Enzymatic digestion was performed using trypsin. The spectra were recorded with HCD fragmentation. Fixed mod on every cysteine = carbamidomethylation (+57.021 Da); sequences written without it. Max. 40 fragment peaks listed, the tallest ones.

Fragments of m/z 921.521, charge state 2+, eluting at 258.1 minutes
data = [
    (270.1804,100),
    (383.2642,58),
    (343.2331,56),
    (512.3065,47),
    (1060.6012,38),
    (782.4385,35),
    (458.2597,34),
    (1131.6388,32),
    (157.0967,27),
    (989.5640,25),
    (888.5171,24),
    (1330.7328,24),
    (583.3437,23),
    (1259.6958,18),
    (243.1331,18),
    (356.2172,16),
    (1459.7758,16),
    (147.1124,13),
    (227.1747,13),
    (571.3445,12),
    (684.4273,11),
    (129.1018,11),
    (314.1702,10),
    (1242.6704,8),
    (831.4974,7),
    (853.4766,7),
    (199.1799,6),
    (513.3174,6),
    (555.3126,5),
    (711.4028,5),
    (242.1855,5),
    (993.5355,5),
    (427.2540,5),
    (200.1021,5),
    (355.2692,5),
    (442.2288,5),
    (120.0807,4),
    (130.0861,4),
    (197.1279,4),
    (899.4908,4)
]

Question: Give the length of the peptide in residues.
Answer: 17 amino acid residues.

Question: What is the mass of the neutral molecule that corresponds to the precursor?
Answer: The neutral mass is 1841.027 Da, from (m/z − 1.00728) × 2.

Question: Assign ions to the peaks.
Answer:
147.1124: y1
343.2331: y3
458.2597: y4
571.3445: y5
684.4273: y6
831.4974: y7
888.5171: y8
989.5640: y9
1060.6012: y10
1131.6388: y11
1259.6958: y12
1330.7328: y13
1459.7758: y14
157.0967: b1
270.1804: b2
383.2642: b3
512.3065: b4
583.3437: b5
711.4028: b6
782.4385: b7
853.4766: b8
130.0861: y1-NH3
1242.6704: y12-NH3
993.5355: b10-H2O
129.1018: a1
242.1855: a2
355.2692: a3
197.1279: int(PV)
199.1799: int(LL-CO)
200.1021: int(AQ)
227.1747: int(LL)
243.1331: int(LE)
314.1702: int(LEA)
356.2172: int(LLE)
427.2540: int(LLEA)
442.2288: int(LEAQ)
120.0807: immonium F

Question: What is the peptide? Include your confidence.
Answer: [Carbamyl]-LLLEAQAATGFLLDPVK
How sure: 0.99

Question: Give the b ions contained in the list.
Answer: b1, b2, b3, b4, b5, b6, b7 and b8.

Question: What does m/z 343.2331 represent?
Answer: m/z 343.2331 = y3; the last 3 residues (PVK), charge 1+.